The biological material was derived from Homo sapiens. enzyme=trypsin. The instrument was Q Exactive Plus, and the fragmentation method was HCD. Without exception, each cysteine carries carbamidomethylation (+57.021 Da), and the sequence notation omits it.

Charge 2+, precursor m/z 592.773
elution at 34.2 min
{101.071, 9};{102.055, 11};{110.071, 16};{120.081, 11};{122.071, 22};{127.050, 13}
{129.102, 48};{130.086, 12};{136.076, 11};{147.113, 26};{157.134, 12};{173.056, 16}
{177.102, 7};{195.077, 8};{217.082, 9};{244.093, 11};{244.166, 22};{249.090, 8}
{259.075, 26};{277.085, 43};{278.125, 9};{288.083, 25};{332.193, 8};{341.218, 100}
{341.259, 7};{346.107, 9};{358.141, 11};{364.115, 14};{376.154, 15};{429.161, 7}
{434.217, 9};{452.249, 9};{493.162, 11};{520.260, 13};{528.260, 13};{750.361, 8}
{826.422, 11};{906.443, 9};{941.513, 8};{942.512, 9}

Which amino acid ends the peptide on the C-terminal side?
K (lysine).

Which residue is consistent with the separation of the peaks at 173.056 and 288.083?
The separation is 115.027, consistent with aspartate (D) at residue mass 115.027.

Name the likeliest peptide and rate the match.
- GDDADQIEPPK 0.99

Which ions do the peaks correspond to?
147.113: y1, 244.166: y2, 341.218: y3, 173.056: b2, 288.083: b3, 129.102: y1-H2O, 130.086: y1-NH3, 452.249: y4-H2O, 101.071: Q immonium, 102.055: E immonium

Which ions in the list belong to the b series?
b2 and b3.

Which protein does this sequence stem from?
Protein-associating with the carboxyl-terminal domain of ezrin (SCYL3, Q8IZE3), residues 629 to 639.